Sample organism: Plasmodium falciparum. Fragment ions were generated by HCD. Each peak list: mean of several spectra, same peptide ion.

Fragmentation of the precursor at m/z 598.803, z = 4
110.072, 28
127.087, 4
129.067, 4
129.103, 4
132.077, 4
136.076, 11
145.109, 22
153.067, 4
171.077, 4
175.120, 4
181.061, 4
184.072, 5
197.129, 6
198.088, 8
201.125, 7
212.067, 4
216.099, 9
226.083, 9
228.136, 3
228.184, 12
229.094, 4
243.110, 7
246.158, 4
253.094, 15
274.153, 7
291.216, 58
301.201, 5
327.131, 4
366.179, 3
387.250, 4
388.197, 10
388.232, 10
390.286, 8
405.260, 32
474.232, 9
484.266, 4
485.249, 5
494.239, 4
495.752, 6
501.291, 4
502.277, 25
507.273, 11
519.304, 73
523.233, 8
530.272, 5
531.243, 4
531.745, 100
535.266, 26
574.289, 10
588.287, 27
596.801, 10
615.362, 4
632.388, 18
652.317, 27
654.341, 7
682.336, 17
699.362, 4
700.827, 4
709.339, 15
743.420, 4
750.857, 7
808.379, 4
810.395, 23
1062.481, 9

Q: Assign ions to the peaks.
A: 110.072 [imm(H)]; 145.109 [cleaved tag]; 198.088 [internal NT-H2O]; 216.099 [internal NT]; 228.136 [internal IN]; 229.094 [internal NN]; 243.110 [internal QN]; 246.158 [a1]; 253.094 [internal HD]; 274.153 [b1]; 291.216 [y1]; 366.179 [internal HDI]; 387.250 [y2-H2O]; 388.197 [b2]; 388.232 [y2-NH3]; 405.260 [y2]; 474.232 [b6++]; 494.239 [internal QHDI]; 501.291 [y3-H2O]; 502.277 [y3-NH3]; 507.273 [a3]; 519.304 [y3]; 523.233 [b7-NH3++]; 531.745 [b7++]; 535.266 [b3]; 588.287 [b8++]; 615.362 [y4-NH3]; 632.388 [y4]; 652.317 [b9++]; 654.341 [a4]; 682.336 [b4]; 700.827 [b10-NH3++]; 709.339 [b10++]; 743.420 [y5-NH3]; 750.857 [b11-H2O++]; 808.379 [b12-NH3++]; 810.395 [b5]; 1062.481 [b7]

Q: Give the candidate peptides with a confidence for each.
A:
1. [iTRAQ4plex]-ENFFQHDIQNTNQINNK[iTRAQ4plex]: 0.99

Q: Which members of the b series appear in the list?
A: b1, b2, b3, b4, b5, b6, b7, b8, b9 and b10.

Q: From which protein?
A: Metacaspase-2 (MCA2, Q8IL84), residues 1253 to 1269.